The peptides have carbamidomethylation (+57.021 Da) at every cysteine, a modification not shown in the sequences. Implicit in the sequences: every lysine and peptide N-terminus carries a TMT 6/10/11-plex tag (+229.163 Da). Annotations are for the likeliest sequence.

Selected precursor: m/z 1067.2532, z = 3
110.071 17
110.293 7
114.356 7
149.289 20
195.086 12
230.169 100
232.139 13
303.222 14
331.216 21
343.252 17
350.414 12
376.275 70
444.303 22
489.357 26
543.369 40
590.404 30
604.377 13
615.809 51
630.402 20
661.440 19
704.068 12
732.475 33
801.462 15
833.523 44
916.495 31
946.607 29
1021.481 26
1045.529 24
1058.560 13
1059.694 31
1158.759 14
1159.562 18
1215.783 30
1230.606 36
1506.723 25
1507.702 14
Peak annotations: 376.275 (y_1 +K), 489.357 (y_2 +I), 590.404 (y_3 +T), 661.440 (y_4 +A), 732.475 (y_5 +A), 833.523 (y_6 +T), 946.607 (y_7 +L), 1059.694 (y_8 +L), 1158.759 (y_9 +V), 1215.783 (y_10 +G), 331.216 (b_1 +T), 444.303 (b_2 +I), 543.369 (b_3 +V), 630.402 (b_4 +S), 801.462 (b_6 +GN), 916.495 (b_7 +D), 1045.529 (b_8 +E), 1159.562 (b_9 +N), 1230.606 (b_10 +A), 1506.723 (b_12 +FE), 1021.481 (b_17++), 303.222 (a_1), 195.086 (HG internal), 110.071 (H immonium), 230.169 (tag ion)
Proposed peptide: TIVSGNDENAFEVNQHGVLLTAATIK
Probability: 99%
Lower-ranked matches: -
Mods: only the fixed ones
Chemical formula: C135[13C]8H233N35[15N]2O45
Theoretical neutral mass: 3198.7290 Da
Precursor error: +2.7 ppm
Explained intensity: 81%
Bond coverage: 20 of 25
Protein match: FAT atypical cadherin 1 (Fat1, A0A1L1SQU7)
Species: Mus musculus
Observed mass: 3198.738 Da
Termini: one end was not made by the enzyme

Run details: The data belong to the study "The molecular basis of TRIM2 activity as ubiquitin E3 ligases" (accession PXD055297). Organisms in this study: Homo sapiens and Mus musculus. The sample: method: TMT isobaric labelling, high pH reversed-phase fractionation, nanoLC-MS/MS DDA; fraction: fraction 3. Digestion enzyme: trypsin. The spectra were recorded with HCD fragmentation.